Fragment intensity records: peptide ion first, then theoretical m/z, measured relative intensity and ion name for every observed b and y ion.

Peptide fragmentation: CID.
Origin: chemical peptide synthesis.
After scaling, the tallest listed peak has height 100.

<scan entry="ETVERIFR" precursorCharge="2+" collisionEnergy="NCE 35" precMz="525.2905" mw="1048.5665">
<mz>175.119 231.098 296.190 308.158 322.187 330.166 360.711 410.245 435.271 438.235 459.209 460.769 591.373 615.310 720.415 728.394 819.484 875.462 920.531</mz>
<int>17 3 40 1 14 1 4 7 17 1 3 100 4 6 2 4 1 24 1</int>
<ann>"y1" "b2" "y4++" "b5++" "y2" "b3" "y5++" "y6++" "y3" "b7++" "b4" "y7++" "y4" "b5" "y5" "b6" "y6" "b7" "y7"</ann>
</scan>

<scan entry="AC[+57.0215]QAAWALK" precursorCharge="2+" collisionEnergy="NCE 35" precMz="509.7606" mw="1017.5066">
<mz>147.113 232.075 259.160 260.197 294.679 331.234 360.134 394.227 431.171 474.242 502.208 517.313 588.350 659.388 688.287 759.324 787.446 872.408 947.477</mz>
<int>2 32 1 6 1 15 9 2 10 22 7 14 20 42 10 6 100 15 1</int>
<ann>"y1" "b2" "y4++" "y2" "y5++" "y3" "b3" "y7++" "b4" "y8++" "b5" "y4" "y5" "y6" "b6" "b7" "y7" "b8" "y8"</ann>
</scan>

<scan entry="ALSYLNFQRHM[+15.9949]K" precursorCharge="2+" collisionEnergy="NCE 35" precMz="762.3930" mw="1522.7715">
<mz>272.160 294.148 431.207 435.224 488.743 545.285 547.293 548.308 587.308 615.823 626.816 662.351 670.332 689.340 715.367 726.874 809.419 862.435 937.478 976.478 1089.562 1093.579 1230.638 1252.625 1339.658 1377.673</mz>
<int>7 15 15 12 3 12 3 9 36 59 28 11 70 100 28 9 10 31 4 56 21 53 45 3 5 1</int>
<ann>"b3" "y2" "y3" "b4" "y7++" "y8++" "b9++" "b5" "y4" "b10++" "y9++" "b6" "y10++" "b11++" "y5" "y11++" "b7" "y6" "b8" "y7" "y8" "b9" "b10" "y9" "y10" "b11"</ann>
</scan>

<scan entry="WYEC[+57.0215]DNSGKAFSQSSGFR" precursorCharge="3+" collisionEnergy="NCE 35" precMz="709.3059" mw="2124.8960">
<mz>277.140 322.187 341.169 350.150 379.209 384.685 458.220 466.241 479.193 493.738 553.273 557.786 570.724 586.296 606.243 629.812 639.223 679.777 681.331 686.834 723.293 744.347 754.250 768.363 787.322 824.363 830.838 868.293 888.884 902.865 915.432 955.325 976.399 986.469 1012.346 1114.564 1140.442 1171.585 1211.479 1258.617 1358.547 1372.660 1445.579</mz>
<int>1 10 1 6 3 2 1 5 3 1 11 1 1 6 4 5 1 4 11 11 1 9 2 19 3 28 2 1 100 1 6 3 2 5 1 1 1 1 1 1 1 1 1</int>
<ann>"y5++" "y2" "y6++" "b2" "y3" "y7++" "y8++" "y4" "b3" "y9++" "y5" "y10++" "b9++" "y11++" "b10++" "y12++" "b4" "b11++" "y6" "y13++" "b12++" "y14++" "b5" "y7" "b13++" "y15++" "b14++" "b6" "y16++" "b16++" "y8" "b7" "b17++" "y9" "b8" "y10" "b9" "y11" "b10" "y12" "b11" "y13" "b12"</ann>
</scan>